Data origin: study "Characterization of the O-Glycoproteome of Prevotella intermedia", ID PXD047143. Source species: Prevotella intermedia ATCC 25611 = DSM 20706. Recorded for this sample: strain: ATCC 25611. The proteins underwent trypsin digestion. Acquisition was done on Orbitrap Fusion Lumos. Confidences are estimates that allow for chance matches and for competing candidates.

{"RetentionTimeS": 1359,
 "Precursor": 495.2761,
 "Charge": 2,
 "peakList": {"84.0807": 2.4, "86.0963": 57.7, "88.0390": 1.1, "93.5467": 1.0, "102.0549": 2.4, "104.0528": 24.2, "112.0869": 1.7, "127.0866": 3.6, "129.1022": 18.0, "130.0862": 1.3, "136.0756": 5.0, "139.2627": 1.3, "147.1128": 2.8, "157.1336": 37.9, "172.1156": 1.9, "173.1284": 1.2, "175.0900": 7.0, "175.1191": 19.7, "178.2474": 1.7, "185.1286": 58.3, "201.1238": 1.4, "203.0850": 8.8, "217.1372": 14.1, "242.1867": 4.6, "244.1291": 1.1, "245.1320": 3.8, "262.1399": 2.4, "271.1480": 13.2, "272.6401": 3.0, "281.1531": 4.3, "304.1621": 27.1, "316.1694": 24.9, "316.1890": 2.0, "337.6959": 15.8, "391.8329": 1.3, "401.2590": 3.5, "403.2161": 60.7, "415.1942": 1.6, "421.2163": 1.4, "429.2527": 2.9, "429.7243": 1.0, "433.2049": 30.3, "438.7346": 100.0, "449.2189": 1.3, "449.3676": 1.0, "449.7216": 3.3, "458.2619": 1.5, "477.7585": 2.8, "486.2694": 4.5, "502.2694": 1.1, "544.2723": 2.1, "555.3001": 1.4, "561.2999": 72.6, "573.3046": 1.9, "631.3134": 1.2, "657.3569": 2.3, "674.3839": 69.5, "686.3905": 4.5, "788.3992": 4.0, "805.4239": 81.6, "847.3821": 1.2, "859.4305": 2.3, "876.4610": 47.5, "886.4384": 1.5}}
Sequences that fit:
* IAMLKEER [confident, 99%]
Mass error: +0.1 ppm | Intensity explained: 91% | Bonds covered: 7 of 7 | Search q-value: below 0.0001 | Order not shown by the fragments: none
Interpreted peaks:
175.1191: y(1)
304.1621: y(2)
433.2049: y(3)
561.2999: y(4)
281.1531: y(4)++
674.3839: y(5)
337.6959: y(5)++
805.4239: y(6)
403.2161: y(6)++
876.4610: y(7)
438.7346: y(7)++
185.1286: b(2)
316.1694: b(3)
429.2527: b(4)
686.3905: b(6)
415.1942: y(3)-H2O
544.2723: y(4)-NH3
272.6401: y(4)-NH3++
657.3569: y(5)-NH3
788.3992: y(6)-NH3
859.4305: y(7)-NH3
429.7243: y(7)-H2O++
157.1336: a(2)
401.2590: a(4)
486.2694: p-H2O++
175.0900: AM-CO internal
203.0850: AM internal
217.1372: ML-CO internal
242.1867: LK internal
245.1320: ML internal
502.2694: MLKE internal
84.0807: immonium K-NH3
86.0963: immonium L/I
102.0549: immonium E
104.0528: immonium M
112.0869: immonium R-NH3